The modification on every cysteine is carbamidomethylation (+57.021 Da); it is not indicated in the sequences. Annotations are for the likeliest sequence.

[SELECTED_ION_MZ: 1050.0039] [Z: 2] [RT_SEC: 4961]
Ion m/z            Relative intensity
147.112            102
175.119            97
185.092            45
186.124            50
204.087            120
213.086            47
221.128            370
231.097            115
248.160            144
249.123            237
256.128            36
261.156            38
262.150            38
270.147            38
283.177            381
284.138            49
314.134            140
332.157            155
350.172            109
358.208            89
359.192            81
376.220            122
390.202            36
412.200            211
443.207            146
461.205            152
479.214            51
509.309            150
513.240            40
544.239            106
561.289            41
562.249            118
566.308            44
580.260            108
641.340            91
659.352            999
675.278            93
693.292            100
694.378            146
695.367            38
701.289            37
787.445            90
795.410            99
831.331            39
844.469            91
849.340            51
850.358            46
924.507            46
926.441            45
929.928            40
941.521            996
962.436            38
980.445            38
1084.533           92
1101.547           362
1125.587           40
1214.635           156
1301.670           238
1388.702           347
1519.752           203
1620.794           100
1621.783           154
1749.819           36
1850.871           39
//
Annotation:
m/z 147.112: y1 +K
m/z 248.160: y2 +T
m/z 376.220: y3 +Q
m/z 659.352: y5 +PW
m/z 787.445: y6 +K
m/z 844.469: y7 +G
m/z 941.521: y8 +P
m/z 1101.547: y9 +C
m/z 1214.635: y10 +L
m/z 1301.670: y11 +S
m/z 1388.702: y12 +S
m/z 1519.752: y13 +M
m/z 1620.794: y14 +T
m/z 1749.819: y15 +E
m/z 1850.871: y16 +T
m/z 249.123: b2 +TF
m/z 350.172: b3 +T
m/z 479.214: b4 +E
m/z 580.260: b5 +T
m/z 358.208: y3-H2O
m/z 359.192: y3-NH3
m/z 641.340: y5-H2O
m/z 1084.533: y9-NH3
m/z 332.157: b3-H2O
m/z 461.205: b4-H2O
m/z 562.249: b5-H2O
m/z 693.292: b6-H2O
m/z 980.445: b9-H2O
m/z 221.128: a2
m/z 186.124: internal-GK
m/z 213.086: internal-TE-H2O
m/z 231.097: internal-TE
m/z 283.177: internal-PGK
m/z 284.138: internal-PW
m/z 412.200: internal-PWQ
m/z 443.207: internal-CPGK
m/z 566.308: internal-PGKPW
Putative peptide: TFTETMSSLCPGKPWQTK, 0.99
Mods: only the fixed ones
Calculated mass: 2097.9863 Da
Error: +3.3 ppm
Cleavages seen: 15 of 17
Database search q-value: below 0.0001
Order taken from the database: T1-F2, P14-W15

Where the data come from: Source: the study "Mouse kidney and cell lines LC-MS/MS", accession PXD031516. The specimen is from Mus musculus. Experimental condition: genotype: wild type. Proteins were cut into peptides with trypsin. Fragmentation technique: HCD.